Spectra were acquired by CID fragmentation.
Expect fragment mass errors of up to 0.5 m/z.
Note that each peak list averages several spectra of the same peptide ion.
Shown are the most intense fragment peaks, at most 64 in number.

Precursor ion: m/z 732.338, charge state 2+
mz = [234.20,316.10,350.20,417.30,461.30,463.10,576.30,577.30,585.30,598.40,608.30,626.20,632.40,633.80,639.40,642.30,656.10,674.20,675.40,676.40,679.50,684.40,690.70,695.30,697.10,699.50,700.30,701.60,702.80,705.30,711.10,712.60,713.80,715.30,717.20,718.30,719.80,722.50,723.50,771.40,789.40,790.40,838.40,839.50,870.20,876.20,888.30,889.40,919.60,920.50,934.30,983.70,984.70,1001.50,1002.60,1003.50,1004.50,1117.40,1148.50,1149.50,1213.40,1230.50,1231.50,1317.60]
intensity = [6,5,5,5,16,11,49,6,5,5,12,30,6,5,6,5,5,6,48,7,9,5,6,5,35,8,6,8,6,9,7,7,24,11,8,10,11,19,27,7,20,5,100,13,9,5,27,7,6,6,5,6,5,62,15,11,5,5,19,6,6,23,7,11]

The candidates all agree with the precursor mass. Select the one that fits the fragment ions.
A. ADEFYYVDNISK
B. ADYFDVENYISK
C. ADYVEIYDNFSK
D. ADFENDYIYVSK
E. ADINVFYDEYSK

It's A: ADEFYYVDNISK. b and y ions matched in the spectrum: 18 for A, 8 for B, 6 for C, 8 for D and 5 for E.

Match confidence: very strong
Peak annotations:
- 234.20: y2
- 461.30: y4
- 576.30: y5
- 675.40: y6
- 838.40: y7
- 1001.50: y8
- 1148.50: y9
- 639.40: y10++
- 697.10: y11++
- 316.10: b3
- 463.10: b4
- 626.20: b5
- 789.40: b6
- 888.30: b7
- 1117.40: b9
- 1230.50: b10
- 1317.60: b11
- 608.30: b5-H2O
- 771.40: b6-H2O
- 598.40: a5
- 723.50: p-H2O++
- 577.30: y5 M+1
- 676.40: y6 M+1
- 790.40: b6 M+1
- 839.50: y7 M+1
- 889.40: b7 M+1
- 1002.60: y8 M+1
- 1149.50: y9 M+1
- 1231.50: b10 M+1